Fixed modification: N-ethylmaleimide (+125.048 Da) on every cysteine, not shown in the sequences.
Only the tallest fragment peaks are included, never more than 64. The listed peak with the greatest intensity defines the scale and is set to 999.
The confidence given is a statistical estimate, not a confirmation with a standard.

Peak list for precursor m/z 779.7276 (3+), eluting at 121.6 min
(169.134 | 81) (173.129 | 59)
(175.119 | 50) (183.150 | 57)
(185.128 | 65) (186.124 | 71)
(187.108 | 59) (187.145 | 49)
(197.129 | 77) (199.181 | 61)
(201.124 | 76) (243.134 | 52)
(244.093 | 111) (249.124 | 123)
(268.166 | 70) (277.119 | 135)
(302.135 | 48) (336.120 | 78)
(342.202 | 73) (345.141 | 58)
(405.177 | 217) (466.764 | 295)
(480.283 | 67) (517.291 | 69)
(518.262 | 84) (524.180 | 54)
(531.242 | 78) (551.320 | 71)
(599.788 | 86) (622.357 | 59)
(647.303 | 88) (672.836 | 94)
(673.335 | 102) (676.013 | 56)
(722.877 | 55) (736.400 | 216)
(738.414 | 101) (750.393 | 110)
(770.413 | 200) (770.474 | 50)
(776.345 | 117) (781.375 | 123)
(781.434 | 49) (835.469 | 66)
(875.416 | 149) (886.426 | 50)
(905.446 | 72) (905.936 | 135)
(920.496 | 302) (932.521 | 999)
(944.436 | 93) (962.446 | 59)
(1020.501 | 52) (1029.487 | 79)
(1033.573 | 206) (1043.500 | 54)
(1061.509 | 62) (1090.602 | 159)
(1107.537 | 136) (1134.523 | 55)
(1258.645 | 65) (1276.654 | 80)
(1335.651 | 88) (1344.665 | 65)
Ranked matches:
* FEQLEEVSVDQTPVNAAGYLK (confidence 99%)
PTMs: none | Elemental formula: C104H161N25O36 | Source protein: Tubulin-specific chaperone E (Tbce, A1Z6J5) | Protein positions: 133-153 | Order not fixed by the main ion series: F1-E2, D10-Q11, G18-K21
Peak annotations:
y4 480.283
y5 551.320
y6 622.357
y7 736.400
y8 835.469
y9 932.521
y9++ 466.764
y10 1033.573
y10++ 517.291
y12 1276.654
b2 277.119
b3 405.177
b4 518.262
b5 647.303
b6 776.345
b7 875.416
b8 962.446
b9 1061.509
y12-H2O 1258.645
y14-H2O++ 722.877
b8-H2O 944.436
b9-H2O 1043.500
a2 249.124
internal PV-CO 169.134
internal VS 187.108
internal PV 197.129
internal LE 243.134
internal DQ 244.093
internal SVD 302.135
internal DQT 345.141

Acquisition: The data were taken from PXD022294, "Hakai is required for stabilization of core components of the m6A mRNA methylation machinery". Sample: Drosophila melanogaster. Recorded for this sample: strain: S2R+; material: cells; silac mix: Hakai knockdown (heavy) vs lacZ control knockdown (light), forward. The peptides come from proteins digested with trypsin. MS instrument: Q Exactive Plus | fragmentation: HCD.